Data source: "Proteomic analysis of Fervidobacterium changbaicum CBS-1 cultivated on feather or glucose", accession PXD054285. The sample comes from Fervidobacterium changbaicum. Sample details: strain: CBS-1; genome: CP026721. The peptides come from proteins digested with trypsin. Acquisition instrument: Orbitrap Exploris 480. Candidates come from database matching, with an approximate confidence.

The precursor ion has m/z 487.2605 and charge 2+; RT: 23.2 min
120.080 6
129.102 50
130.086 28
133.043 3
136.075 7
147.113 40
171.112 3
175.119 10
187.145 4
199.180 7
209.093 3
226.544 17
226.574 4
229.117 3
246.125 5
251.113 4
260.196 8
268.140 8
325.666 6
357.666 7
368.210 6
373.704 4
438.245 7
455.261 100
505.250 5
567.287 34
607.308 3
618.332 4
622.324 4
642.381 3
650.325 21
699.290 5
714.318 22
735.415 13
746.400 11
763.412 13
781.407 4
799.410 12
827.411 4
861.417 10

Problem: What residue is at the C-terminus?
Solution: Lysine, i.e. K.

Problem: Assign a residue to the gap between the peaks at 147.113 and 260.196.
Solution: Spacing 113.083 -> leucine or isoleucine (L/I), residue mass 113.084.

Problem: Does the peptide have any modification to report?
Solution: Yes, modified as follows: cyclisation to pyroglutamate on the N-terminus and oxidation on M6.

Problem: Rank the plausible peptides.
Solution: (pyro)-QRVAEM(ox)IK
Confidence: 0.99

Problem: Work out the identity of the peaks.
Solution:
| m/z | ion |
|---|---|
| 147.113 | y1 |
| 260.196 | y2 |
| 607.308 | y5 |
| 268.140 | b2 |
| 438.245 | b4 |
| 567.287 | b5 |
| 714.318 | b6 |
| 357.666 | b6^2+ |
| 827.411 | b7 |
| 129.102 | y1-H2O |
| 130.086 | y1-NH3 |
| 642.381 | y6-CH4SO |
| 251.113 | b2-NH3 |
| 650.325 | b6-CH4SO |
| 763.412 | b7-CH4SO |
| 799.410 | a7 |
| 455.261 | precursor-CH4SO^2+ |

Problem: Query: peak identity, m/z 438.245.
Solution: The ion observed at m/z 438.245 is b4. It represents the first 4 residues (QRVA), charge 1+.

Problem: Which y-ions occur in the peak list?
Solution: y1, y2 and y5.

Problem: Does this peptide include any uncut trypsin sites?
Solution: Total missed: 1 (after R2).